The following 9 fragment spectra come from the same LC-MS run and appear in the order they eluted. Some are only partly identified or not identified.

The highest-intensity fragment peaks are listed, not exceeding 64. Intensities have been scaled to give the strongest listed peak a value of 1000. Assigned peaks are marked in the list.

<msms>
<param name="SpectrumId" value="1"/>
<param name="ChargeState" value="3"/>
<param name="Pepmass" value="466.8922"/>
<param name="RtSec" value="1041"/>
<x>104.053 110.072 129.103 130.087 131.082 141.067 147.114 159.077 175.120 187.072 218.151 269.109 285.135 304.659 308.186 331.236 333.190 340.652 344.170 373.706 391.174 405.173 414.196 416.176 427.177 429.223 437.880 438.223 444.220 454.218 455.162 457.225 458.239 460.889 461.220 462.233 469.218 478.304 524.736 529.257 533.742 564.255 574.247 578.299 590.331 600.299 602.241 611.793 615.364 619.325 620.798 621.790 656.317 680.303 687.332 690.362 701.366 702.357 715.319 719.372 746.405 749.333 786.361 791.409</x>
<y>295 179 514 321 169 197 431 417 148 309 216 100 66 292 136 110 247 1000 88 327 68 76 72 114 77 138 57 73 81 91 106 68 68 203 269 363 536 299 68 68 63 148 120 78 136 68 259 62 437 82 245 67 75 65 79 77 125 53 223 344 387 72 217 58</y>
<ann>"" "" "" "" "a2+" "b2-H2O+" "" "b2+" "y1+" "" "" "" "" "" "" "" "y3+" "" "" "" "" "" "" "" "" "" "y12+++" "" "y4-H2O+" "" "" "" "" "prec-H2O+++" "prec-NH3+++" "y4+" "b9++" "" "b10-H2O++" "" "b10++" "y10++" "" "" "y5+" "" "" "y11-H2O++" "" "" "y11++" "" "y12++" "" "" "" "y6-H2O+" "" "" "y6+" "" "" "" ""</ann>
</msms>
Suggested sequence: SALAALDEKESAR with a calcium ion in place of two protons (+37.947 Da); the site is not settled
Estimated confidence: good, 90%
Other candidates: -

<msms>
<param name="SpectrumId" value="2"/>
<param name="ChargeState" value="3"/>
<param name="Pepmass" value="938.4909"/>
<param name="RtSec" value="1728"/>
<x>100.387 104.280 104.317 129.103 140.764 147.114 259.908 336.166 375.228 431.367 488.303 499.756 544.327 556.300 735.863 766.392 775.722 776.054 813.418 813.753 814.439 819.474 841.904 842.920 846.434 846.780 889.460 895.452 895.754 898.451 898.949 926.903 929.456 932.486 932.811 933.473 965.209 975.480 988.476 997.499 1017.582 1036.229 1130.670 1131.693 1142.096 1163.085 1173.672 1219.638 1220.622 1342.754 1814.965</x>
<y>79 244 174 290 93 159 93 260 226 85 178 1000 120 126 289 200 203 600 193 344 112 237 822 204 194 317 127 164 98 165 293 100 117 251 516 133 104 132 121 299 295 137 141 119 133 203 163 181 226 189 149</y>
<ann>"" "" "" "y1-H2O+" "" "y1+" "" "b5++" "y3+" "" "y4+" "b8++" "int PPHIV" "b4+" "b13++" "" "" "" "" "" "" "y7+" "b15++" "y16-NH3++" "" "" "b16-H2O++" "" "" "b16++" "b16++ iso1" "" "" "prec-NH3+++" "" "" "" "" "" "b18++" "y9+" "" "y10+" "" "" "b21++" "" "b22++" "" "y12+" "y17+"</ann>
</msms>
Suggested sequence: RRNEDVIDLGMGNPDLPTPPHIVEK picked at isotope +1
Estimated confidence: good, 90%
Other candidates: -

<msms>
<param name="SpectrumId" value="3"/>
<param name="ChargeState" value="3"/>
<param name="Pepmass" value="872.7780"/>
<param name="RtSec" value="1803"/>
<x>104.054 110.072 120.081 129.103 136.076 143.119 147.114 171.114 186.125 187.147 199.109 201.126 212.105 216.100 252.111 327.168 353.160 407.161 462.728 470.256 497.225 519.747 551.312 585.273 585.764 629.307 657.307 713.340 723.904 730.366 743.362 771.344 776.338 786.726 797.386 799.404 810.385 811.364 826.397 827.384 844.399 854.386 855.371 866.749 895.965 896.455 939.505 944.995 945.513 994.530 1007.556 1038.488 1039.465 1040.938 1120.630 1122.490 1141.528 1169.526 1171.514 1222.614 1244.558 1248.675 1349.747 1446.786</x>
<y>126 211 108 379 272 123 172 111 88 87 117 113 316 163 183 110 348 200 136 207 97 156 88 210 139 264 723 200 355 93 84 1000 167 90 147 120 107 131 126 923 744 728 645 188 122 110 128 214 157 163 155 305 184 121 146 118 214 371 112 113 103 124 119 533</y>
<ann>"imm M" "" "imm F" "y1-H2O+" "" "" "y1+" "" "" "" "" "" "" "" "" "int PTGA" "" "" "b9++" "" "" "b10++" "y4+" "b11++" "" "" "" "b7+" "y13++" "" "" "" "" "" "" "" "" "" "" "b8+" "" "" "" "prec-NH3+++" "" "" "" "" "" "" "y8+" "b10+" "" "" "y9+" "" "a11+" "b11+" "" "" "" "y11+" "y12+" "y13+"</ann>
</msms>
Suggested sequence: ARPEGMANPNMPTGAIEVEVKEFK picked at isotope +1
Estimated confidence: good, 90%
Other candidates: -

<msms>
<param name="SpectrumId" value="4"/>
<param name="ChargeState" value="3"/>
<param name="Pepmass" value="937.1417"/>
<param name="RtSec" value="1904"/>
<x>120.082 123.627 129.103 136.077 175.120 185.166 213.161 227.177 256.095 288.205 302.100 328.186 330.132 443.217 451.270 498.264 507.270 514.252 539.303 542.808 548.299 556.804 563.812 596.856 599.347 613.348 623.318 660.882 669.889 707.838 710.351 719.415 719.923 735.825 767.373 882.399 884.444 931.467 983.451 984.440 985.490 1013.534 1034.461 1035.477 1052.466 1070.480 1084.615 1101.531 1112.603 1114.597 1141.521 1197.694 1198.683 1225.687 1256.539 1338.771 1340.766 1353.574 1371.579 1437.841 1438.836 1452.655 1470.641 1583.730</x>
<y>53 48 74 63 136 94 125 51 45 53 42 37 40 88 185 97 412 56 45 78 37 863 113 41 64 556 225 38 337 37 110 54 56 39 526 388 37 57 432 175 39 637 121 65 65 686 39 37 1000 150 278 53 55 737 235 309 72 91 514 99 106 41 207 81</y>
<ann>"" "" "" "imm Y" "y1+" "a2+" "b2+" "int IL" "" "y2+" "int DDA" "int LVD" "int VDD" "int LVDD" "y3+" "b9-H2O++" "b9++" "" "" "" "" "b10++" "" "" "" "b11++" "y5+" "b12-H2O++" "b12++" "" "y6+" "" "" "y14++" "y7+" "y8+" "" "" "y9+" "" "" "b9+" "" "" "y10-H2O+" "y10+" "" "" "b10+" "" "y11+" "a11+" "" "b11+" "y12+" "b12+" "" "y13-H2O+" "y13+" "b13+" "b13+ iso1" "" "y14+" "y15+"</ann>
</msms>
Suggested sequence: VLSRPETTEVILVDDASTDGSGDYLR picked at isotope +1
Estimated confidence: firm, 99%
Other candidates: -

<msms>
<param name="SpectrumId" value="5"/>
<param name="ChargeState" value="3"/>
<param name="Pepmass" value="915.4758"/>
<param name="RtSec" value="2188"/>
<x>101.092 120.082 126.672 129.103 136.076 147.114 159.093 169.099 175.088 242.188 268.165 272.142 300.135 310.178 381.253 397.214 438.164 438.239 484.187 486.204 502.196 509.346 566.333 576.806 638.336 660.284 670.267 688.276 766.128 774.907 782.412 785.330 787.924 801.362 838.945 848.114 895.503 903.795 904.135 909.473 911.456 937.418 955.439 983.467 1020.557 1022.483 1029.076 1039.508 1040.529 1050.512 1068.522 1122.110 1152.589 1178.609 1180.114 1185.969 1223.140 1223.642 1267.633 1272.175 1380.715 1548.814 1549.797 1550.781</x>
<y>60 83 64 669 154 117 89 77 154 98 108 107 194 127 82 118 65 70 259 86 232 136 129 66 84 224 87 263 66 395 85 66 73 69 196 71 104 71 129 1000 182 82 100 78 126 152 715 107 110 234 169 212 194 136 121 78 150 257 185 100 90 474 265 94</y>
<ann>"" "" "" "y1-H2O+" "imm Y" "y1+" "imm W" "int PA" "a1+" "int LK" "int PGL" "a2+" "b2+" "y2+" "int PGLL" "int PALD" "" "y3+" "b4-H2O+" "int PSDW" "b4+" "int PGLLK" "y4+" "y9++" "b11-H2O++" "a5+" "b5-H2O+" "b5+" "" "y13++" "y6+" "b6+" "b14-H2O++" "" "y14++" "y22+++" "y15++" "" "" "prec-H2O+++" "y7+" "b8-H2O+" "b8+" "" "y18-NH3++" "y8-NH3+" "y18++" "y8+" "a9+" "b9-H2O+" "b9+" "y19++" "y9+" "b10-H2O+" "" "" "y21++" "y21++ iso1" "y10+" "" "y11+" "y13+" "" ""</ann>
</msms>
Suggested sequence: W[+15.9949]PSDWPGLLKPALDIQETDKQYK
Estimated confidence: fair, 65%
Other candidates: WP[+15.9949]SDWPGLLKPALDIQETDKQYK (speculative, 10%)
The fragments leave the site open.

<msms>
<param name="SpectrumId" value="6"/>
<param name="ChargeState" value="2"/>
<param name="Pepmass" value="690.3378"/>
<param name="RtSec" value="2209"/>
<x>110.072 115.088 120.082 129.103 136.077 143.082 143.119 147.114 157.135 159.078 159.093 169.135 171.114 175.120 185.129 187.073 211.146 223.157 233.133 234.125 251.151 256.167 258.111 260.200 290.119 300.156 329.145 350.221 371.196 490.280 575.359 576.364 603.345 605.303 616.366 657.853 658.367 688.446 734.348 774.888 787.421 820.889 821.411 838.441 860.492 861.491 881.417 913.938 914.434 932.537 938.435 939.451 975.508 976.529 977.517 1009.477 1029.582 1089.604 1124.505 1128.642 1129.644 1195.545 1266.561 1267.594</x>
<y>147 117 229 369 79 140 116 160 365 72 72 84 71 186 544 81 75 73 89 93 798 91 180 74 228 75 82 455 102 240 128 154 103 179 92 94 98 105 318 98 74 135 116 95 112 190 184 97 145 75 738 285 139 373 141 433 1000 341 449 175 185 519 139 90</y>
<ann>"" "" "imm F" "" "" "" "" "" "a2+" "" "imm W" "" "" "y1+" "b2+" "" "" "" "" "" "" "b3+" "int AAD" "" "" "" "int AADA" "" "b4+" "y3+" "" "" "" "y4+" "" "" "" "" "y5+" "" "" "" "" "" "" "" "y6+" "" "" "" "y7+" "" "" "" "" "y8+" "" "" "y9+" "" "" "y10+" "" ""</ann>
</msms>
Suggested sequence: LAADAGFEDLW[+15.9949]R
Estimated confidence: fair, 75%
Other candidates: -

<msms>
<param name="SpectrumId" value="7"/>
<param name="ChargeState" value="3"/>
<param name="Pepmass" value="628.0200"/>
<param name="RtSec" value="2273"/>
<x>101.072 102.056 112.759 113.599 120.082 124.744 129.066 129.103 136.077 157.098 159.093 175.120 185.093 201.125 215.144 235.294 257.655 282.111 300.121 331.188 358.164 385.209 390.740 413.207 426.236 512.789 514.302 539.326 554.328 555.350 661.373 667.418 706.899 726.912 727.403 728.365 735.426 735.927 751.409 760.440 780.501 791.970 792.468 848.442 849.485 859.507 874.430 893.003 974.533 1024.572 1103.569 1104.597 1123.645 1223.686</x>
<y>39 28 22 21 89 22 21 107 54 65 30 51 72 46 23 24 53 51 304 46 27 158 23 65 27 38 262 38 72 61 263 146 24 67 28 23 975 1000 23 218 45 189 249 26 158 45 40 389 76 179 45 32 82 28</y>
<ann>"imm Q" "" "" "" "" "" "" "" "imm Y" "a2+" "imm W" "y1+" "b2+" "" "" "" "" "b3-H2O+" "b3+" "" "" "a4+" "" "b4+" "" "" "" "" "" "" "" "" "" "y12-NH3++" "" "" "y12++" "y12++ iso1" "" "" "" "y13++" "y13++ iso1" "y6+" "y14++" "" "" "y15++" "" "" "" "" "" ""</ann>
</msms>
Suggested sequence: PSDIPAALRLPVQYWR
Estimated confidence: good, 90%
Other candidates: -

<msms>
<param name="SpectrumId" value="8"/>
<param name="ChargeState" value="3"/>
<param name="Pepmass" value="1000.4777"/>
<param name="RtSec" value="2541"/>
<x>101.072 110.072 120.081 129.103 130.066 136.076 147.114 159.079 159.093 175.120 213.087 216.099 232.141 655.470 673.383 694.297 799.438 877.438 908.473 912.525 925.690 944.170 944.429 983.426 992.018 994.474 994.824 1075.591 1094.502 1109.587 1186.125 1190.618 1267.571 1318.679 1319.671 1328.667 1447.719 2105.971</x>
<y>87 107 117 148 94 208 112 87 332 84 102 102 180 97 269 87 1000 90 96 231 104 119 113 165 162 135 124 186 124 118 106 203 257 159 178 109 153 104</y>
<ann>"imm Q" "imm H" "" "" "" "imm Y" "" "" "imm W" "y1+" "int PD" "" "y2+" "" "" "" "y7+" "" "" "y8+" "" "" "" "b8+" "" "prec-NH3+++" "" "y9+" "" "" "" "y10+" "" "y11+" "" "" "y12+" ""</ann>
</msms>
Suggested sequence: GYMYPHAYPDAWVEQDYLPEELVGR picked at isotope +1
Estimated confidence: good, 90%
Other candidates: -

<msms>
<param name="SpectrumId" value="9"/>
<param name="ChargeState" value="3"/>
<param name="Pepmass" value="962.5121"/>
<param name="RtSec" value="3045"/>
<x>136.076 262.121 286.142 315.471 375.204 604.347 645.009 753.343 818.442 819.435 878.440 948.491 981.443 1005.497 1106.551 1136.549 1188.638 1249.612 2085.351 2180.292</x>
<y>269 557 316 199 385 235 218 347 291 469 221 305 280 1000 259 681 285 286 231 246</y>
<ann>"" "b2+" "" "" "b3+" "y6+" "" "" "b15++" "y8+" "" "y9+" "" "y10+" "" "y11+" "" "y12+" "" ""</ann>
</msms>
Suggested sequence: FNLIAKAEKFAAMAEIMGENTAGLSTR picked at isotope +1
Estimated confidence: good, 90%
Other candidates: -

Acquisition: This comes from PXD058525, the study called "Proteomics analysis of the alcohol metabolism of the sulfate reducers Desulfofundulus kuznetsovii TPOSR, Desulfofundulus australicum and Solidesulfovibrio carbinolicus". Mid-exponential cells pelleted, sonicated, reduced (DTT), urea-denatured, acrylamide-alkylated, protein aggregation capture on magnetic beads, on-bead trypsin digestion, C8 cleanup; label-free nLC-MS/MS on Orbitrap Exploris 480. The sample: material: cells; genotype: wild type; treatment: electron donor: methanol; dose: 20 mM; medium: sulfate basal medium with cobalt and vitamin B12; time: mid-exponential phase. Digested with trypsin. Instrument and fragmentation method: Orbitrap Exploris 480, HCD.